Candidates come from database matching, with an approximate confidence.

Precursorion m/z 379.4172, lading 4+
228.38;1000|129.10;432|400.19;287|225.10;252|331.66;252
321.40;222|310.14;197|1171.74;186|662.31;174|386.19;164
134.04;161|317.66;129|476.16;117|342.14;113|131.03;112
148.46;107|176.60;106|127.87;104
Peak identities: 400.19 [b7²⁺]; 225.10 [b2]; 331.66 [b6²⁺]; 310.14 [b8³⁺]; 662.31 [b6]; 134.04 [y1]; 342.14 [y3]
Likeliest peptide: HSGSRHHEASSHAD
Assignment confidence: 90%
Lower-ranked matches: n/a
Modified residues: none
Monoisotopic mass: 1513.6407 Da
Error: -0.6 ppm
Cleavages seen: 6 of 13
Protein match: Filaggrin (FLG, P20930)
Position in protein: 908-921
Protein's organism: Homo sapiens
Precursor neutral mass: 1513.640 Da
Residues the ladder does not order: H1-S2, G3-H6, A9-S11, H12-A13

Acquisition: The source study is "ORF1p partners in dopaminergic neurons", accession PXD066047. Species listed for the study: Homo sapiens and Mus musculus. Enzyme used for proteolysis: trypsin. Acquisition details: instrument Orbitrap Exploris 480, fragmentation HCD.